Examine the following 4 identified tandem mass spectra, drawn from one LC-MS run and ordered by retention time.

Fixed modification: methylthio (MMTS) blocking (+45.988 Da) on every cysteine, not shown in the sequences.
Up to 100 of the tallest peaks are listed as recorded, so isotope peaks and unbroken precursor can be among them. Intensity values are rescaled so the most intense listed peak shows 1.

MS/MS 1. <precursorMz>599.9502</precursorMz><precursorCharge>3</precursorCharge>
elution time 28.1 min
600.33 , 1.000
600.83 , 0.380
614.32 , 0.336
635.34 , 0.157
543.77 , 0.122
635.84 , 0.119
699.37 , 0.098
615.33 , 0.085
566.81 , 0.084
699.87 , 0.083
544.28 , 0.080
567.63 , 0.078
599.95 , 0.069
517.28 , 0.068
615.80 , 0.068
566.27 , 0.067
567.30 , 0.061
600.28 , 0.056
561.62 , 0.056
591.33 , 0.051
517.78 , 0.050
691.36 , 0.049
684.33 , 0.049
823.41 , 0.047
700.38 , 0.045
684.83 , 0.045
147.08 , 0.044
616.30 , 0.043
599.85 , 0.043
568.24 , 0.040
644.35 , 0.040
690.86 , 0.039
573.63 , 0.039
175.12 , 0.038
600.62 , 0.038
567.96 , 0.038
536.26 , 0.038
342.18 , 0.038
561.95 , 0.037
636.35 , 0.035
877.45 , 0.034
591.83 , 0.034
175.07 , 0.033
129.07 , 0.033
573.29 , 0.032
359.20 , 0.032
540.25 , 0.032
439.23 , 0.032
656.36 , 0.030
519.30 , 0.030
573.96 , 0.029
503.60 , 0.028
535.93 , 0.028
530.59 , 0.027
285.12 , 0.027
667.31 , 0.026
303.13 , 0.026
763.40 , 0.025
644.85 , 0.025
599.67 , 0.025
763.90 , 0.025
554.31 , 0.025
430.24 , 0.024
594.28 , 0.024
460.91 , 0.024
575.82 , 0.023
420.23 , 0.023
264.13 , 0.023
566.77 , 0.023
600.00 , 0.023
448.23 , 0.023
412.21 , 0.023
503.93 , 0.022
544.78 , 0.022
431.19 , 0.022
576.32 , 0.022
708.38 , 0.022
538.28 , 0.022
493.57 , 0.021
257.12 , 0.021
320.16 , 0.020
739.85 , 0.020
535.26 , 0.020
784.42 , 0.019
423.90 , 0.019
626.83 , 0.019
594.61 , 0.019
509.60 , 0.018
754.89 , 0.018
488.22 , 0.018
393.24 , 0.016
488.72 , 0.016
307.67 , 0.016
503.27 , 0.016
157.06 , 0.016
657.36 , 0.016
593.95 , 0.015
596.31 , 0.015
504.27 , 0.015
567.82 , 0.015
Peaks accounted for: 147.08 = a2, 157.06 = b2-H2O, 175.07 = b2, 175.12 = y1, 257.12 = int. QQ, 285.12 = b3-H2O, 303.13 = b3, 307.67 = y6^2, 342.18 = y3-NH3, 359.20 = y3, 393.24 = int. HVR, 412.21 = b7^2, 430.24 = y4, 431.19 = b4, 439.23 = y9-H3PO4^2, 488.22 = y9^2, 488.72 = y9^2+i, 540.25 = a5, 543.77 = b10-H3PO4^2, 544.28 = b10-H3PO4^2+i, 544.78 = b10-H3PO4^2+2i, 566.27 = y10^2, 566.77 = y10^2+i, 566.81 = y11-H3PO4^2, 567.30 = parent-H3PO4^3, 567.63 = parent-H3PO4^3+i, 567.96 = parent-H3PO4^3+2i, 568.24 = b5, 593.95 = parent-H2O^3, 594.28 = parent-NH3^3, 594.61 = parent-NH3^3+i, 596.31 = y6-H2O, 599.95 = parent^3, 600.28 = parent^3+i, 600.62 = parent^3+2i, 614.32 = y6, 615.33 = y6+i, 615.80 = y11^2, 616.30 = y11^2+i, 635.34 = y12-H3PO4^2, 635.84 = y12-H3PO4^2+i, 636.35 = y12-H3PO4^2+2i, 667.31 = b6, 684.33 = y12^2, 684.83 = y12^2+i, 699.37 = y13-H3PO4^2, 699.87 = y13-H3PO4^2+i, 700.38 = y13-H3PO4^2+2i, 739.85 = y13-NH3^2, 763.40 = y14-H3PO4^2, 763.90 = y14-H3PO4^2+i, 823.41 = b7, 877.45 = y9-H3PO4
Suggested sequence: SSQQHVRPPS[Phospho]PSAPSR
P(correct): 98%
Close rivals: n/a
Modified residues: phosphorylation on S10; Calculated monoisotopic mass: 1796.8319 Da; Share of listed intensity explained: 50%; Order not fixed by the main ion series: P8-S10, P11-S12, P14-S15

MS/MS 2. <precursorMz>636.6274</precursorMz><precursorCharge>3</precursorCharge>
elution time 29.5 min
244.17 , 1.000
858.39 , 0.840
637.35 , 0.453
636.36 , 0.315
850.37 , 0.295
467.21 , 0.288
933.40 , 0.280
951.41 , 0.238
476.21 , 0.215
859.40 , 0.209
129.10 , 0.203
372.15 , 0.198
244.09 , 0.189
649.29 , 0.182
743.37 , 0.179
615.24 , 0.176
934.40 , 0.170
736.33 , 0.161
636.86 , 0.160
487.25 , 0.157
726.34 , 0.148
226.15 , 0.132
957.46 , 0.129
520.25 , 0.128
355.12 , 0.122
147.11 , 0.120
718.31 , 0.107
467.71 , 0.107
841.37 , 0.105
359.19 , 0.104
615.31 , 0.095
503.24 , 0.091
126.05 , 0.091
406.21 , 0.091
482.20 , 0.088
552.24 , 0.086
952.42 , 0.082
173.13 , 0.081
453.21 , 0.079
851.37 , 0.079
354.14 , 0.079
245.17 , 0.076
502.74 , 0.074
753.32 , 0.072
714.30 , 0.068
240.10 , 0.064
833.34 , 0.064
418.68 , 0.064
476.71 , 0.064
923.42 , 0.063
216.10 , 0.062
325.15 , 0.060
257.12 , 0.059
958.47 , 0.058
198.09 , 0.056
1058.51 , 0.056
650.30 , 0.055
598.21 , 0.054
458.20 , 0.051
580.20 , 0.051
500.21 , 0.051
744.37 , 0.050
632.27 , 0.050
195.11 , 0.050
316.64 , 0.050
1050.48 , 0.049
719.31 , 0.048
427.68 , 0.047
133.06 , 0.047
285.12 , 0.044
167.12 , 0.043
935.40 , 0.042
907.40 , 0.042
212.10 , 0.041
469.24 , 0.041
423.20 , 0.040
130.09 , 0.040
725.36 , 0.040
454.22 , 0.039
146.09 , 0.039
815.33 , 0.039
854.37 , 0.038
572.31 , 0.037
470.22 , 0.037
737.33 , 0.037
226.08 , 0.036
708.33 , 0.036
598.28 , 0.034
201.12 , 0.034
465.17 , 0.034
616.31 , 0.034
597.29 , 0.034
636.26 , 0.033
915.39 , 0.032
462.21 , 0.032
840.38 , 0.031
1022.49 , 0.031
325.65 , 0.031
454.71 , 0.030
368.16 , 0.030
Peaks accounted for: 129.10 = y1-H2O, 130.09 = y1-NH3, 147.11 = y1, 167.12 = a2, 173.13 = int. TV-CO, 195.11 = b2, 198.09 = int. NT-H2O, 201.12 = int. TV, 212.10 = int. PN, 216.10 = int. NT, 226.08 = int. NE-H2O, 226.15 = y2-H2O, 244.09 = int. NE, 244.17 = y2, 245.17 = y2+i, 257.12 = int. QQ, 359.19 = y3, 372.15 = int. DQQ, 406.21 = b4, 423.20 = int. PPNN, 469.24 = y4-H2O, 470.22 = y4-NH3, 487.25 = y4, 500.21 = int. DQQQ, 520.25 = b5, 552.24 = int. PPNNE, 598.28 = y5-NH3, 615.31 = y5, 616.31 = y5+i, 632.27 = b6-NH3, 649.29 = b6, 650.30 = b6+i, 708.33 = a7, 718.31 = b7-H2O, 725.36 = y6-H2O, 726.34 = y6-NH3, 736.33 = b7, 737.33 = b7+i, 743.37 = y6, 744.37 = y6+i, 833.34 = b8-NH3, 840.38 = y7-H2O, 841.37 = y7-NH3, 850.37 = b8, 851.37 = b8+i, 858.39 = y7, 859.40 = y7+i, 923.42 = a9, 933.40 = b9-H2O, 934.40 = b9-H2O+i, 935.40 = b9-H2O+2i, 951.41 = b9, 952.42 = b9+i, 957.46 = y8, 958.47 = y8+i, 1022.49 = a10, 1050.48 = b10, 1058.51 = y9
Suggested sequence: PPPNNESNTVDQQQDPK
P(correct): 99%
Close rivals: n/a
Modified residues: none; Calculated monoisotopic mass: 1906.8657 Da; Share of listed intensity explained: 67%; Termini: one end was not made by the enzyme; Order not fixed by the main ion series: P3-N4

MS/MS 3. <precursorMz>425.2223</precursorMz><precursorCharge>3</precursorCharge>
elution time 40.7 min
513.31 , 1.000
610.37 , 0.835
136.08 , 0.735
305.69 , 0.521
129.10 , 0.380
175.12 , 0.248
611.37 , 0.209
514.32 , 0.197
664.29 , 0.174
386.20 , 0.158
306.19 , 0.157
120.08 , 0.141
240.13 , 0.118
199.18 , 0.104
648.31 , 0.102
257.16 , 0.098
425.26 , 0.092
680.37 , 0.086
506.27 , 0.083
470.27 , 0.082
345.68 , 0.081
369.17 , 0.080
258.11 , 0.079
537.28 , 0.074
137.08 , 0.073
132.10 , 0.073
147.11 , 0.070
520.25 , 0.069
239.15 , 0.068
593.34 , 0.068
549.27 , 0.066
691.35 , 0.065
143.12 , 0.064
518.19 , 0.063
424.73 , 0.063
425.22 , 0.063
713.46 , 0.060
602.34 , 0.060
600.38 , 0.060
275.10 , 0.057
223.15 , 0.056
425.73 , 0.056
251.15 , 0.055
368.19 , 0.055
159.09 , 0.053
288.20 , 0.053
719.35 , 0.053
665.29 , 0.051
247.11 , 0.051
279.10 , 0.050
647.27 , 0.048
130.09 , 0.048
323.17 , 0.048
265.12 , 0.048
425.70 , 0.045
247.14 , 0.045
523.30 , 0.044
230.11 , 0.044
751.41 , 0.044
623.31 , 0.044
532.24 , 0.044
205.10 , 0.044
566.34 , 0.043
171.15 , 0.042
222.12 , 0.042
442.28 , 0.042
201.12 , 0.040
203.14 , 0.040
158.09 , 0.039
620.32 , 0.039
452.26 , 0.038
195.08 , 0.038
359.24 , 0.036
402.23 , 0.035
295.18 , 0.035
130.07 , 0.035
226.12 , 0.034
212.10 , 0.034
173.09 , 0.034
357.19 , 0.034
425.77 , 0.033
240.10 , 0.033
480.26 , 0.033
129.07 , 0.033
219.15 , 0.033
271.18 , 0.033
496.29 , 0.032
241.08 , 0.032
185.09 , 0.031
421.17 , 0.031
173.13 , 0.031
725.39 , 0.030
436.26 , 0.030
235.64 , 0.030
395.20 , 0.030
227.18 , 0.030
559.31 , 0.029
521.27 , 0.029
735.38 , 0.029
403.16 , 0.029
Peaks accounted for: 120.08 = b2-H2O^2, 136.08 = imm Y, 137.08 = imm Y+i, 158.09 = y1-NH3, 175.12 = y1, 185.09 = b3-NH3^2, 226.12 = int. AT[Dehydrated]A, 230.11 = int. QE-CO, 239.15 = b2-H2O, 240.10 = int. QE-H2O, 240.13 = b2-NH3, 257.16 = b2, 258.11 = int. QE, 271.18 = y2-NH3, 279.10 = int. YD, 288.20 = y2, 305.69 = y6^2, 306.19 = y6^2+i, 323.17 = int. PAT[Dehydrated]A, 359.24 = y3, 368.19 = b3-H2O, 369.17 = b3-NH3, 386.20 = b3, 403.16 = int. QEY-H2O, 421.17 = int. QEY, 425.22 = parent^3, 436.26 = int. PAT[Dehydrated]AI, 442.28 = y4, 496.29 = y5-NH3, 513.31 = y5, 514.32 = y5+i, 521.27 = a4, 532.24 = b4-NH3, 549.27 = b4, 593.34 = y6-NH3, 610.37 = y6, 611.37 = y6+i, 647.27 = b5-NH3, 664.29 = b5, 665.29 = b5+i, 725.39 = y7
Suggested sequence: KQEYDPAT[Dehydrated]AIR
P(correct): 90%
Close rivals: n/a
Modified residues: dehydration on T8; Calculated monoisotopic mass: 1272.6462 Da; Share of listed intensity explained: 64%; Order not fixed by the main ion series: K1-Q2

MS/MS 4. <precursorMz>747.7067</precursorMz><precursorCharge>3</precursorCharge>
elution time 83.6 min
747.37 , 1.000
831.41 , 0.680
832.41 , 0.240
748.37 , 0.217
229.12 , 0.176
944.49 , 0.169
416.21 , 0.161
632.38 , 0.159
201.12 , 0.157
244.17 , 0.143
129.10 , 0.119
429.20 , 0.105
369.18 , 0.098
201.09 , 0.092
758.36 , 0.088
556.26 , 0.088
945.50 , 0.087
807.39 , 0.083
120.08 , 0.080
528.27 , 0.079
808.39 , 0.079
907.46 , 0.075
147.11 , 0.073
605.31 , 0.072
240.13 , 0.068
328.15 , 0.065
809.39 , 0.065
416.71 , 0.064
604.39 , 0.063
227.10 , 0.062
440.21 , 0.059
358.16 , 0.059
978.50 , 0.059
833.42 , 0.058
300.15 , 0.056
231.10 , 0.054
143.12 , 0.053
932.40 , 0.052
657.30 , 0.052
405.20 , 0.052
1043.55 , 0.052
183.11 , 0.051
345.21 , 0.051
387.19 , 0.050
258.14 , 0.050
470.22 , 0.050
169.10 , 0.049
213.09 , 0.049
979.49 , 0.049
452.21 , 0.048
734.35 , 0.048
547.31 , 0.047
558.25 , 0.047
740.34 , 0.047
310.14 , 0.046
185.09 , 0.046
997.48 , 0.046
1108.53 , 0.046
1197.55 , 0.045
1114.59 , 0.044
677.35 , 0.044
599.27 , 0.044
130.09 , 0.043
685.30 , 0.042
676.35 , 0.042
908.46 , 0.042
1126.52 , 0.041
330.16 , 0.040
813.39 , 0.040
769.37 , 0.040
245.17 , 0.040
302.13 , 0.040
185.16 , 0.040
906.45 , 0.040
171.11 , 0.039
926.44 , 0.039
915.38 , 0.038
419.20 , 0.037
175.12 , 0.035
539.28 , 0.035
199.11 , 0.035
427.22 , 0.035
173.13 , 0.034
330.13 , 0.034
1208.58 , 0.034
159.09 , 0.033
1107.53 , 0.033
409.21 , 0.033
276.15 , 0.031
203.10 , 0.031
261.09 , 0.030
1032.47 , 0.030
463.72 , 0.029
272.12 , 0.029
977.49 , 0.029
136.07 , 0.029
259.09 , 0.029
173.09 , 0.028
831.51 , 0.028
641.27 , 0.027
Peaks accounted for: 129.10 = y1-H2O, 130.09 = y1-NH3, 143.12 = int. AV-CO, 147.11 = y1, 169.10 = int. PA, 171.11 = int. AV, 173.09 = int. EA-CO, 199.11 = int. TP, 201.09 = int. EA, 201.12 = a2, 203.10 = y3^2, 213.09 = int. ET-H2O, 227.10 = int. PE, 229.12 = b2, 231.10 = int. ET, 240.13 = int. PAA, 258.14 = y2-H2O, 259.09 = int. EE, 272.12 = int. AAE, 276.15 = y2, 300.15 = int. EAV, 310.14 = int. ETP-H2O, 328.15 = int. ETP, 330.13 = int. EEA, 330.16 = a3, 358.16 = b3, 369.18 = int. PAAE, 387.19 = y3-H2O, 405.20 = y3, 416.21 = y7^2, 416.71 = y7^2+i, 427.22 = int. VETP, 429.20 = b4, 440.21 = int. PAAEA, 528.27 = b5, 539.28 = int. PAAEAV, 556.26 = int. PETVE, 605.31 = y5, 657.30 = b6, 685.30 = int. PETVEE, 734.35 = y6, 740.34 = b7-H2O, 747.37 = parent^3, 758.36 = b7, 813.39 = y7-H2O, 831.41 = y7, 832.41 = y7+i, 833.42 = y7+2i, 926.44 = b9, 944.49 = y8, 945.50 = y8+i, 997.48 = b10, 1043.55 = y9, 1114.59 = y10, 1126.52 = b11, 1197.55 = b12
Suggested sequence: VEEAVETPAAEAVIPETVEEK via the M+1 peak
P(correct): 90%
Close rivals: n/a
Modified residues: none; Calculated monoisotopic mass: 2239.1107 Da; Share of listed intensity explained: 69%; Protein: Elongation factor Ts, mitochondrial (EFTS, A0A176WAV9); Position in protein: 922-942; Organism: Marchantia polymorpha; Order not fixed by the main ion series: V1-E2, P8-A9, T17-V18

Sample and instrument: Source organism: Marchantia polymorpha. For digestion, trypsin was used. For these measurements the instrument was Orbitrap Exploris 480 and fragmentation was done by HCD.